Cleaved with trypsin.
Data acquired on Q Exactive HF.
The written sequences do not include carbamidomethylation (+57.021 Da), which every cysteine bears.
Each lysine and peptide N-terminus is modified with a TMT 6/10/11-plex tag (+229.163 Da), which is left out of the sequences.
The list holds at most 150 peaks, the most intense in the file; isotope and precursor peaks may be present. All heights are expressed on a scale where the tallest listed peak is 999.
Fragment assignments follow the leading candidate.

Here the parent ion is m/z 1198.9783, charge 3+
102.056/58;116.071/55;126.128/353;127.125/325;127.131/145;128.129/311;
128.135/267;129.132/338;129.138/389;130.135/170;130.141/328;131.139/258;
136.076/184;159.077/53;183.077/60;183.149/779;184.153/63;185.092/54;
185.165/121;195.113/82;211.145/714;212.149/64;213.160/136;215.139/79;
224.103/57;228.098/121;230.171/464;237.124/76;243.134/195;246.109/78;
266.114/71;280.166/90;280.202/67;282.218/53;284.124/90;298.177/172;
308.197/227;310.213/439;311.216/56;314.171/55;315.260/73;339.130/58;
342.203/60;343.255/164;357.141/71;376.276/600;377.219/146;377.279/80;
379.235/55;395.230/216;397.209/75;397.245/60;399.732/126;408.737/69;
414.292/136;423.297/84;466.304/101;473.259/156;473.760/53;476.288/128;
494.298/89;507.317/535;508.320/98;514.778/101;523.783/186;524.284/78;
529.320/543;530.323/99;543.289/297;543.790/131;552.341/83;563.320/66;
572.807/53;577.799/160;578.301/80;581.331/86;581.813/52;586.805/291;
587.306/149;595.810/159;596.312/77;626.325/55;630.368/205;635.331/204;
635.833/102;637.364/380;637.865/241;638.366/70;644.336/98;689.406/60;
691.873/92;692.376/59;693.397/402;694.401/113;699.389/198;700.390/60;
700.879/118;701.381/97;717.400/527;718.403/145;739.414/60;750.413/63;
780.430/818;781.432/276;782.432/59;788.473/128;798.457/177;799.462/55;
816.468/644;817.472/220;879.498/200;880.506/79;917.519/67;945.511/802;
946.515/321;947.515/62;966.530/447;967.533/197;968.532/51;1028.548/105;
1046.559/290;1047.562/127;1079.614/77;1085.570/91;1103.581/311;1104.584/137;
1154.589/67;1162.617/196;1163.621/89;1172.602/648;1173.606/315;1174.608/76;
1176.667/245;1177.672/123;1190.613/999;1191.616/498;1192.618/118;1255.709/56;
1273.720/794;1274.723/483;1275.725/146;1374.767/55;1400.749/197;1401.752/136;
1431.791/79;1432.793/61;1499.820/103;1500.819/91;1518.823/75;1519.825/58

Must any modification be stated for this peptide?
Negative.

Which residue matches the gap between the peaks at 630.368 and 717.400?
The match is serine (S): gap 87.032, residue mass 87.032.

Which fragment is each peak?
102.056 (imm. E); 126.128 (reporter ion); 127.125 (reporter ion); 127.131 (reporter ion); 128.129 (reporter ion); 128.135 (reporter ion); 129.132 (reporter ion); 129.138 (reporter ion); 130.135 (reporter ion); 130.141 (reporter ion); 131.139 (reporter ion); 136.076 (imm. Y); 159.077 (TG internal); 183.149 (PI-CO internal); 184.153 (PI-CO internal 13C); 185.092 (SP internal); 185.165 (IV-CO internal); 195.113 (PP internal); 211.145 (PI internal); 212.149 (PI internal 13C); 213.160 (IV internal); 215.139 (LE-CO internal); 228.098 (TGS-H2O internal); 230.171 (whole tag); 243.134 (LE internal); 246.109 (TGS internal); 280.166 (SPI-H2O internal); 298.177 (SPI internal); 308.197 (PPI internal); 310.213 (PIV internal); 311.216 (PIV internal 13C); 314.171 (LEA internal); 315.260 (a1); 342.203 (VLE internal); 343.255 (b1); 376.276 (y1); 377.279 (y1 13C); 395.230 (PPIS internal); 397.245 (SPIV internal); 414.292 (b2); 423.297 (PIVL internal); 494.298 (PPISV internal); 507.317 (y2); 508.320 (y2 13C); 529.320 (b3); 530.323 (b3 13C); 552.341 (PIVLE internal); 581.331 (PPISVS internal); 630.368 (b4); 637.364 (y9++); 637.865 (y9++ 13C); 638.366 (y9++ 13C2); 689.406 (a5); 693.397 (y3); 694.401 (y3 13C); 699.389 (b5-H2O); 700.390 (b5-H2O 13C); 717.400 (b5); 718.403 (b5 13C); 780.430 (y4); 781.432 (y4 13C); 782.432 (y4 13C2); 788.473 (a6); 798.457 (b6-H2O); 799.462 (b6-H2O 13C); 816.468 (b6); 817.472 (b6 13C); 879.498 (y5); 880.506 (y5 13C); 917.519 (a7); 945.511 (b7); 946.515 (b7 13C); 947.515 (b7 13C2); 966.530 (y6); 967.533 (y6 13C); 968.532 (y6 13C2); 1028.548 (b8-H2O); 1046.559 (b8); 1047.562 (b8 13C); 1079.614 (y7); 1085.570 (b9-H2O); 1103.581 (b9); 1104.584 (b9 13C); 1162.617 (a10); 1163.621 (a10 13C); 1172.602 (b10-H2O); 1173.606 (b10-H2O 13C); 1174.608 (b10-H2O 13C2); 1176.667 (y8); 1177.672 (y8 13C); 1190.613 (b10); 1191.616 (b10 13C); 1192.618 (b10 13C2); 1255.709 (y9-H2O); 1273.720 (y9); 1274.723 (y9 13C); 1275.725 (y9 13C2); 1374.767 (y10); 1400.749 (b12); 1401.752 (b12 13C); 1431.791 (y11); 1432.793 (y11 13C); 1499.820 (b13); 1500.819 (b13 13C); 1518.823 (y12); 1519.825 (y12 13C)

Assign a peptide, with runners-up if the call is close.
LADTSVETGSPIVLEATYSGTPPISVSWMK (prob. 0.99)

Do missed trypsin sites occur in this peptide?
Zero.